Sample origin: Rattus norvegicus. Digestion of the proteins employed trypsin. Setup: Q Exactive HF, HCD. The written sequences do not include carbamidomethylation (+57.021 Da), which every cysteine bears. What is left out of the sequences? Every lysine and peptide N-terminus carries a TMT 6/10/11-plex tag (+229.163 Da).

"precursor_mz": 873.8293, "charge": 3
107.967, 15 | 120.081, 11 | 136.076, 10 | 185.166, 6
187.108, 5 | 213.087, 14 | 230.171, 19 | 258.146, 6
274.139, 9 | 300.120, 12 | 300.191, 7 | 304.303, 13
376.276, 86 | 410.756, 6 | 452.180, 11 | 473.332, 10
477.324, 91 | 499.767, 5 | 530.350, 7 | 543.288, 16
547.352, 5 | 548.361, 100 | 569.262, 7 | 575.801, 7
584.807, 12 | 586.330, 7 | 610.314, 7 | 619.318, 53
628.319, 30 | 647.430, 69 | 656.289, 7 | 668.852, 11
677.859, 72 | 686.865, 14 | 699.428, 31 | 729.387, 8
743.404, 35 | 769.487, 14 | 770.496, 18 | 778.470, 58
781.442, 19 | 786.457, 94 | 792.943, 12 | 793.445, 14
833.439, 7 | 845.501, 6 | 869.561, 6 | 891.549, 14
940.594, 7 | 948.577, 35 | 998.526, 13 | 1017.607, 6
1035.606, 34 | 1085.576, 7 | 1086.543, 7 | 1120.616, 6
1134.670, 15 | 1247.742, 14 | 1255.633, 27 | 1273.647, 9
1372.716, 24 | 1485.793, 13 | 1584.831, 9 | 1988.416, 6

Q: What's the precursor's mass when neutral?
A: Multiplying (m/z − 1.00728) by 3 gives a neutral mass of 2618.466 Da.

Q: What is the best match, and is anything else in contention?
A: EINLSPDSTSVIVSGLMVATK
Estimated confidence: 99%

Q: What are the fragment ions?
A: 376.28 [y1] | 477.32 [y2] | 548.36 [y3] | 647.43 [y4] | 778.47 [y5] | 891.55 [y6] | 948.58 [y7] | 1035.61 [y8] | 1134.67 [y9] | 699.43 [b4] | 786.46 [b5] | 998.53 [b7] | 1085.58 [b8] | 1273.65 [b10] | 1372.72 [b11] | 1485.79 [b12] | 530.35 [y3-H2O] | 1017.61 [y8-H2O] | 1255.63 [b10-H2O] | 187.11 [internal SV] | 213.09 [internal PD] | 258.15 [internal SGL] | 300.12 [internal SPD] | 300.19 [internal SVI] | 230.17 [intact tag]